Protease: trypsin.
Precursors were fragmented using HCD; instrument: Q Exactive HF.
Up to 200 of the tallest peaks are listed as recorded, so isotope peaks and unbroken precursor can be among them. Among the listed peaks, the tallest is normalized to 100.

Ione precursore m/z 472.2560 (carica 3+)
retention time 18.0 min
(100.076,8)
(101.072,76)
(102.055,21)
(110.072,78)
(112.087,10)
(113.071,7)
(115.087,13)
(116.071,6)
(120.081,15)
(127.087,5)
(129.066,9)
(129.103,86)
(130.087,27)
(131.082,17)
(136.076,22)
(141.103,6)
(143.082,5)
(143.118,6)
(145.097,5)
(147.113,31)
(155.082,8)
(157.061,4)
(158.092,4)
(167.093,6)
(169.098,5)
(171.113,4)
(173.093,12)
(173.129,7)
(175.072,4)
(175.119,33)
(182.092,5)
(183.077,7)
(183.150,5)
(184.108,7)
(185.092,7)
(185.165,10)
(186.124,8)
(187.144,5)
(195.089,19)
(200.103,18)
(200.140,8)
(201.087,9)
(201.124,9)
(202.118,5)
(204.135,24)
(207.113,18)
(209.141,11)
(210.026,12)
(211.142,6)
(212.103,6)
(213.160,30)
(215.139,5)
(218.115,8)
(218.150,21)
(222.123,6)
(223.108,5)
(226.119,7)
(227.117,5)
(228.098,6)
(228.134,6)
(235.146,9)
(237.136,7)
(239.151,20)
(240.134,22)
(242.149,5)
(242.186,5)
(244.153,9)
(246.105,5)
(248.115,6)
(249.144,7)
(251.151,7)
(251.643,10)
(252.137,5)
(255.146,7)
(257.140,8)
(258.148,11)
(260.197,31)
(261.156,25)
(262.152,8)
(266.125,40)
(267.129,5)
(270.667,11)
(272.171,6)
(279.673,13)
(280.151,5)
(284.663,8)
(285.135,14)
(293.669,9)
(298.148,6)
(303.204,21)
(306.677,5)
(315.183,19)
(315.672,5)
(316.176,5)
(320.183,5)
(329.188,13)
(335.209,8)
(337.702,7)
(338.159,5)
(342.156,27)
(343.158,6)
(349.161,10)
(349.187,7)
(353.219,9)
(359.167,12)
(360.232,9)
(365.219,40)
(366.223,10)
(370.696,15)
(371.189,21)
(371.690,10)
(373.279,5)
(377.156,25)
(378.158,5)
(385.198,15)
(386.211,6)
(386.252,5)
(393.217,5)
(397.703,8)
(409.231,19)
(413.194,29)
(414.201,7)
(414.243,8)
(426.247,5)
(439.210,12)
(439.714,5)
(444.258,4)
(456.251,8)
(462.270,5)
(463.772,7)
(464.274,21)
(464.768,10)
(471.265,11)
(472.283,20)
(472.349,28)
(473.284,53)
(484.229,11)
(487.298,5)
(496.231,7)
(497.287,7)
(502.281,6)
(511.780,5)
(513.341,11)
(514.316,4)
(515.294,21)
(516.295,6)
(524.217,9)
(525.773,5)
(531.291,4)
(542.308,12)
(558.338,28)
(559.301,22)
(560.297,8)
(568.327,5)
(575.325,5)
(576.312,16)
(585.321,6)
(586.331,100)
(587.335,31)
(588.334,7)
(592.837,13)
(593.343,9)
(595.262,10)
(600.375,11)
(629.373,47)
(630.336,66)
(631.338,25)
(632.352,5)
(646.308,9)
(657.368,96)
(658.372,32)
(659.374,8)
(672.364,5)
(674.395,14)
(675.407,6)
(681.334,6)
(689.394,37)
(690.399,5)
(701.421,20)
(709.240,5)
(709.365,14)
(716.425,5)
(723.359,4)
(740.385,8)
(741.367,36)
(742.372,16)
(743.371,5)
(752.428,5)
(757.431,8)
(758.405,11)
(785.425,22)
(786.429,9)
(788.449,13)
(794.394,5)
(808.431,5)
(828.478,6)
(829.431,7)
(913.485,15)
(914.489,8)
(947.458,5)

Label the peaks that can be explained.
y1 = 147.11; y2 = 218.15; y3 = 365.22; y4 = 502.28; y4^2+ = 251.64; y5 = 559.30; y5^2+ = 280.15; y6 = 630.34; y6^2+ = 315.67; y8 = 829.43; y13^2+ = 672.36; b3^2+ = 158.09; b4 = 414.24; b5 = 515.29; b5^2+ = 258.15; b6 = 586.33; b6^2+ = 293.67; b7 = 657.37; b7^2+ = 329.19; b8 = 785.43; b8^2+ = 393.22; b10 = 913.49; b11^2+ = 525.77; y1-18 = 129.10; y1-17 = 130.09; y2-18 = 200.14; y2-17 = 201.12; y7-17 = 741.37; y7-17^2+ = 371.19; b3-17 = 298.15; b5-18 = 497.29; b5-18^2+ = 249.14; b6-18^2+ = 284.66; b7-18^2+ = 320.18; a2 = 131.08; a4 = 386.25; a5 = 487.30; a6 = 558.34; a7 = 629.37; a8 = 757.43; internal-AGH = 266.13; internal-GHF = 342.16; internal-AGHF = 413.19; internal-SRVT = 444.26; Imm-Q = 101.07; Imm-H = 110.07; Imm-R-17 = 112.09; Imm-F = 120.08; internal-AGH iso1 = 267.13; internal-GHF iso1 = 343.16; y3 iso1 = 366.22; y7-17^2+ iso1 = 371.69; internal-AGHF iso1 = 414.20; b5 iso1 = 516.30; b6 iso1 = 587.34; b6 iso2 = 588.33; y6 iso1 = 631.34; b7 iso1 = 658.37; b7 iso2 = 659.37; y7-17 iso1 = 742.37; y7-17 iso2 = 743.37; b8 iso1 = 786.43; b10 iso1 = 914.49

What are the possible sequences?
ASRVTAAQAGHFAK (prob. 0.99)

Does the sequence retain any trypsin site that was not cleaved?
Yes, 1; the enzyme did not cut after R3.

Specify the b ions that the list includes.
b3, b4, b5, b6, b7, b8, b10 and b11.

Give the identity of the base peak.
m/z 586.331 = b6; the first 6 residues (ASRVTA), charge 1+.

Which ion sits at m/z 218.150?
The identity of the m/z 218.150 peak is y2: the last 2 residues (AK), charge 1+.